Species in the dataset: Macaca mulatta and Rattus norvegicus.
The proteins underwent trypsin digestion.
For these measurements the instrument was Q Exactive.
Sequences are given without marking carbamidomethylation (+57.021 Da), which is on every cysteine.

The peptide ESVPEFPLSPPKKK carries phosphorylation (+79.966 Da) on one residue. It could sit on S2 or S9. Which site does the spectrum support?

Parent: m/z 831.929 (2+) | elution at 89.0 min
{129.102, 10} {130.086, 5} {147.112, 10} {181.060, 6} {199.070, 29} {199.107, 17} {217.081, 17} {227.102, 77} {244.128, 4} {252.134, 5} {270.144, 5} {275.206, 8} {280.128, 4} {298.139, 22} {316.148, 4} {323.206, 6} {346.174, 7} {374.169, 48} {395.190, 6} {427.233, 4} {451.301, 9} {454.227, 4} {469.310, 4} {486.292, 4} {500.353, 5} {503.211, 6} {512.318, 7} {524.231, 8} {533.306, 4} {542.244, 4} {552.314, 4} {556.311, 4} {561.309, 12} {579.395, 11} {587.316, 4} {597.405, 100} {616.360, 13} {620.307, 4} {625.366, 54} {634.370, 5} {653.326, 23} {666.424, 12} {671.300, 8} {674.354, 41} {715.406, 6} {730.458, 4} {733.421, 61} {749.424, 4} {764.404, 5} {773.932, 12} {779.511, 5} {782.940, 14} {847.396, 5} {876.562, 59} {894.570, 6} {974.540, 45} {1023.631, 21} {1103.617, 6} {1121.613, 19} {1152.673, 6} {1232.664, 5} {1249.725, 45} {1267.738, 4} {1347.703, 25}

The modification is on S9: ESVPEFPLS[Phospho]PPKKK. Putting the modification on S9 matches y11^2 at 674.354, y8 at 974.540 and y11 at 1347.703; putting it on S2 does not.

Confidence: confident, 99%
Identified fragments: 147.112 y1, 275.206 y2, 500.353 y4, 597.405 y5, 764.404 y6, 974.540 y8, 1121.613 y9, 561.309 y9^2, 1347.703 y11, 674.354 y11^2, 217.081 b2, 316.148 b3, 542.244 b5, 129.102 y1-H2O, 130.086 y1-NH3, 666.424 y6-H3PO4, 779.511 y7-H3PO4, 876.562 y8-H3PO4, 1023.631 y9-H3PO4, 512.318 y9-H3PO4^2, 1152.673 y10-H3PO4, 1249.725 y11-H3PO4, 625.366 y11-H3PO4^2, 199.070 b2-H2O, 298.139 b3-H2O, 395.190 b4-H2O, 524.231 b5-H2O, 671.300 b6-H2O, 782.940 precursor-H3PO4^2, 199.107 int. PE-CO, 227.102 int. PE, 323.206 int. PPK, 374.169 int. PEF, 451.301 int. PPKK